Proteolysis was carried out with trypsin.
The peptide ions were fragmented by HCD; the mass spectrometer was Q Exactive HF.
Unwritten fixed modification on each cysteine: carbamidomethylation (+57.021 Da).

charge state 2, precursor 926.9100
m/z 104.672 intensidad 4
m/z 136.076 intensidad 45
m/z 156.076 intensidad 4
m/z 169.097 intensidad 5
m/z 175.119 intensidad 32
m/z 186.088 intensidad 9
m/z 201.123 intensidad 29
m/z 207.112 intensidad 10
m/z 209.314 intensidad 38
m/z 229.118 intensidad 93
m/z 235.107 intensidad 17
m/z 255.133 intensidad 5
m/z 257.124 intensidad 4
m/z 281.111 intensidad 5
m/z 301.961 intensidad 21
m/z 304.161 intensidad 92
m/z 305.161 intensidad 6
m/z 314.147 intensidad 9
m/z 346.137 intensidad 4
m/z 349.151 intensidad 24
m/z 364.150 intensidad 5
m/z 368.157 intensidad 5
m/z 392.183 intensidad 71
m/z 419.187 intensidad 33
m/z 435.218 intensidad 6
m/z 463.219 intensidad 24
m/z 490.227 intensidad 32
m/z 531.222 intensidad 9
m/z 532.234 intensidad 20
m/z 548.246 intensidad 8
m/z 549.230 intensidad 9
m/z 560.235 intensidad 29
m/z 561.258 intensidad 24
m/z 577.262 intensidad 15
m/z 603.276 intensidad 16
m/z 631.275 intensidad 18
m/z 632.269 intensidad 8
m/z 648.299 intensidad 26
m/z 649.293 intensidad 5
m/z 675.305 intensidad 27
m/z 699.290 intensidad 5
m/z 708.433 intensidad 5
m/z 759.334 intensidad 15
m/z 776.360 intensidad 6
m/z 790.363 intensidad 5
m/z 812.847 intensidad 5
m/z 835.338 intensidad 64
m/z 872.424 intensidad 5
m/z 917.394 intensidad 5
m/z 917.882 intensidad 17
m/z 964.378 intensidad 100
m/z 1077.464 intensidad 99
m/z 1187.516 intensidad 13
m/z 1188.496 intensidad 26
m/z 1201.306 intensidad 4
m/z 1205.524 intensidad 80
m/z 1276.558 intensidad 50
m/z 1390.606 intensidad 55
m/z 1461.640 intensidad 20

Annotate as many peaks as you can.
175.119: y(1) | 304.161: y(2) | 419.187: y(3) | 490.227: y(4) | 561.258: y(5) | 675.305: y(6) | 835.338: y(7) | 964.378: y(8) | 1077.464: y(9) | 1205.524: y(10) | 1276.558: y(11) | 1390.606: y(12) | 1461.640: y(13) | 812.847: y(14)++ | 229.118: b(2) | 392.183: b(3) | 463.219: b(4) | 577.262: b(5) | 648.299: b(6) | 776.360: b(7) | 1187.516: y(10)-H2O | 1188.496: y(10)-NH3 | 560.235: b(5)-NH3 | 631.275: b(6)-NH3 | 759.334: b(7)-NH3 | 872.424: b(8)-NH3 | 201.123: a(2) | 186.088: internal AN | 207.112: internal YA-CO | 235.107: internal YA | 257.124: internal ANA | 314.147: internal NAQ | 346.137: internal EYA-H2O | 349.151: internal YAN | 364.150: internal EYA | 531.222: internal QLEC | 136.076: imm Y

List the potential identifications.
VEYANAQLECNAADER, probability 0.99

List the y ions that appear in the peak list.
y1, y2, y3, y4, y5, y6, y7, y8, y9, y10, y11, y12, y13 and y14.